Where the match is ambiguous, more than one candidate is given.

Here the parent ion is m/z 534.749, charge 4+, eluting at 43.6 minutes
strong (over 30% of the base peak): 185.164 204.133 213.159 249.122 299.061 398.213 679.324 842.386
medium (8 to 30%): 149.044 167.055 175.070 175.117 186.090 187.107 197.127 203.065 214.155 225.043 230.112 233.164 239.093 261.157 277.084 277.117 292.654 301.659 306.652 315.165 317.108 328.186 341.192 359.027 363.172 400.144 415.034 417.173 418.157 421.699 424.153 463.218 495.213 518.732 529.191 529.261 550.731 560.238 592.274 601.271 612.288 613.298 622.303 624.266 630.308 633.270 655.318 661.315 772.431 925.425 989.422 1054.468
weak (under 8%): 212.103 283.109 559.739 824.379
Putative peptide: LVDSNTQIFEM[Oxidation]YGSHGHGK - 99%
Molecular formula: C92H138N26O31S
Theoretical neutral mass: 2134.9742 Da
Intensity explained: 66%
Cleavages seen: 13 of 18
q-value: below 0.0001
Precursor neutral mass: 2134.967 Da
Fragment matches:
175.070  internal DS-CO
185.164  a2
187.107  y2-NH3
203.065  internal DS
204.133  y2
212.103  internal TQ-H2O
213.159  b2
230.112  internal TQ
233.164  internal IF-CO
249.122  internal FE-CO
261.157  internal IF
277.084  internal EM[Oxidation]
277.117  internal FE
317.108  internal DSN
328.186  b3
341.192  y3
398.213  y4
418.157  internal DSNT
421.699  y8(2+)
424.153  internal FEM[Oxidation]
463.218  y9-CH4SO(2+)
495.213  y9(2+)
529.261  b5
550.731  y10-H2O(2+)
559.739  y10(2+)
560.238  y10(2+) iso1
601.271  y11-CH4SO(2+)
622.303  y6
624.266  y11-H2O(2+)
630.308  b6
633.270  y11(2+)
661.315  y7-H2O
679.324  y7
824.379  y8-H2O
842.386  y8
925.425  y9-CH4SO
989.422  y9
1054.468  y10-CH4SO

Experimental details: Organism: Nitrospira moscoviensis. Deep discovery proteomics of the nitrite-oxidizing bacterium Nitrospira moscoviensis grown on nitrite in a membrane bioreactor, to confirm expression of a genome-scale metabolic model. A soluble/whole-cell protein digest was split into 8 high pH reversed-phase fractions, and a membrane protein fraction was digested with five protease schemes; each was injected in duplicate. Recorded for this sample: run type: fraction series; strain: M-1; genome: NZ_CP011801.1; material: cells; medium: NOB mineral salts medium with nitrite; setting: membrane bioreactor, steady state; extract: soluble protein fraction, high pH reversed-phase fractionated; fraction: high pH fraction 6. Enzymatic digestion was performed using trypsin. MS/MS acquired on Q Exactive.